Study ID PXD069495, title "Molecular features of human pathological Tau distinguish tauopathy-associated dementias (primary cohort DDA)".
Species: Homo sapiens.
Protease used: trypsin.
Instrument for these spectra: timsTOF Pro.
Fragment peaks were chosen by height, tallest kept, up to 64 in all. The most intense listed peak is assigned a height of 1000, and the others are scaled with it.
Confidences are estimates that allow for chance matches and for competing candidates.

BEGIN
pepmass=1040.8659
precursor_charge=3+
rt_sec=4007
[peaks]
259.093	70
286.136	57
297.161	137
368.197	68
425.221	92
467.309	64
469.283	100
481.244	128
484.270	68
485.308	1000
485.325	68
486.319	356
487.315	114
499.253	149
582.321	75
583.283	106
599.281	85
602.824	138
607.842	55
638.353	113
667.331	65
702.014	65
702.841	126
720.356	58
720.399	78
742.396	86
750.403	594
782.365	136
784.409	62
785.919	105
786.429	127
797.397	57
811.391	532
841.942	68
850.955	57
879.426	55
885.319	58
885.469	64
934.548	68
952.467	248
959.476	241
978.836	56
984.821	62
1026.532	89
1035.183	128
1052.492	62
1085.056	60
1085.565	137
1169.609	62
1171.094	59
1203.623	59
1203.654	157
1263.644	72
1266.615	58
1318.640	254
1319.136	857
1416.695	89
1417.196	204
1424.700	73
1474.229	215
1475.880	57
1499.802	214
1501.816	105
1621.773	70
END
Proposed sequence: VASGPSPGEGISPQSAQAPQAPGDNHVVPVLR(cit)
ID confidence: 0.40
Next best: none found
Measured neutral mass: 3119.576 Da
Assigned peaks: 485.31: y4, 934.55: y8, 1203.65: y11 +PGD, 1499.80: y14 +PQA, 750.40: y14^2, 785.92: y15^2 +A, 885.47: y17^2 +AQ, 1085.06: y21^2, 499.25: b6, 782.37: b9 +PGE, 952.47: b11 +GI, 1621.77: b18, 1318.64: b28^2, 1416.70: b30^2 +PV, 297.16: b4-18, 481.24: b6-18, 1035.18: parent-17^3, 583.28: int(PQSAQA), 1085.57: y21^2+i, 1417.20: b30^2+i